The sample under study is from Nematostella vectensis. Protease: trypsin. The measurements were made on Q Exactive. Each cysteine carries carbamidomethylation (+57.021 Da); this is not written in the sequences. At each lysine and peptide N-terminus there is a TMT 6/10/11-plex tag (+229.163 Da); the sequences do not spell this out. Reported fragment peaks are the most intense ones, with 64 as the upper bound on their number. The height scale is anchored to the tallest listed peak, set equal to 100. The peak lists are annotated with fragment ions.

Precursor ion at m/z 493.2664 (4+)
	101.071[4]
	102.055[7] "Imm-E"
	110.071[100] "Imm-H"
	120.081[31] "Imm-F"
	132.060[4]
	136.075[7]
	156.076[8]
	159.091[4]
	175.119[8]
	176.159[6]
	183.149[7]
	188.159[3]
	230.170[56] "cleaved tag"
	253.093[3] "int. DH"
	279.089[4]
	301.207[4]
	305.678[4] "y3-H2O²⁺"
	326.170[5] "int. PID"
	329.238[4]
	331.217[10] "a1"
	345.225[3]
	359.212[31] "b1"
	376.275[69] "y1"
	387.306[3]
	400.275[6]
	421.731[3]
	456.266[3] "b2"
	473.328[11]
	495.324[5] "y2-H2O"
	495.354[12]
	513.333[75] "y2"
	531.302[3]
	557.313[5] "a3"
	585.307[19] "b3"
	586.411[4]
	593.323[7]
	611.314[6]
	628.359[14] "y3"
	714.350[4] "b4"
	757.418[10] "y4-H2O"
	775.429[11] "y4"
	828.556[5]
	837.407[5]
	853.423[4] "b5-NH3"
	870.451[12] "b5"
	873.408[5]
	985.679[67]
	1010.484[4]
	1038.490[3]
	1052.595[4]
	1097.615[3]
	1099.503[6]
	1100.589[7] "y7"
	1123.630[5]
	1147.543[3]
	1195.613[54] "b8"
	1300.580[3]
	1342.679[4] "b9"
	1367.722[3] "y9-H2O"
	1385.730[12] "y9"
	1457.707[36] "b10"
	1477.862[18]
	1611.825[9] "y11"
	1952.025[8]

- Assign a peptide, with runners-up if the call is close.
  EPEERPIDFDHK
Reliability: 99%
Competing matches: -

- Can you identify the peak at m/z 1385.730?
  Peak at m/z 1385.730, assigned y9: the last 9 residues (ERPIDFDHK), charge 1+.